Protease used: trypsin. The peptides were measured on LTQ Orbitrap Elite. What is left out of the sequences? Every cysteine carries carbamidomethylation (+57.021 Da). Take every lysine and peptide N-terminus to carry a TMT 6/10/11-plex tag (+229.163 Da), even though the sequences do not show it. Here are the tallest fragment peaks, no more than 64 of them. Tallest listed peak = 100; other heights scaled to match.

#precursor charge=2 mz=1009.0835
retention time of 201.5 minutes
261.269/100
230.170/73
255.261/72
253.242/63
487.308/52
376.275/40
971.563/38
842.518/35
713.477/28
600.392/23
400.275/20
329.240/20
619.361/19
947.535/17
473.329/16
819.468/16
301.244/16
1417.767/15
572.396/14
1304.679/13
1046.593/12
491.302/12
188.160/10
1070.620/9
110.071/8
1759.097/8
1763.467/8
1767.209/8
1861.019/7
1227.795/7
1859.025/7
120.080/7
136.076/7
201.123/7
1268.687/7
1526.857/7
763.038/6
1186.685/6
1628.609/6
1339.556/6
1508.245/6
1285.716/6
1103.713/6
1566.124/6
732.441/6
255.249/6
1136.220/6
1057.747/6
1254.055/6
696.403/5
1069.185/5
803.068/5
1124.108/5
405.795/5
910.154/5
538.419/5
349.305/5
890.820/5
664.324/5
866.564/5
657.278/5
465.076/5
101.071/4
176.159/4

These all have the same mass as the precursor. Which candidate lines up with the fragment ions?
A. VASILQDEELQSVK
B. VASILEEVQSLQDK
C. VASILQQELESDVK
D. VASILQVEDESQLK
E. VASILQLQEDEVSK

Option B.

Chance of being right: 0.99
Labelled peaks:
376.275	y(1)
491.302	y(2)
619.361	y(3)
732.441	y(4)
819.468	y(5)
947.535	y(6)
1046.593	y(7)
1304.679	y(9)
1417.767	y(10)
329.240	b(1)
400.275	b(2)
487.308	b(3)
600.392	b(4)
713.477	b(5)
842.518	b(6)
971.563	b(7)
1070.620	b(8)
1285.716	b(10)
1526.857	b(12)
1268.687	b(10)-NH3
301.244	a(1)
572.396	a(4)
201.123	int. SI
101.071	immonium Q
230.170	cleaved tag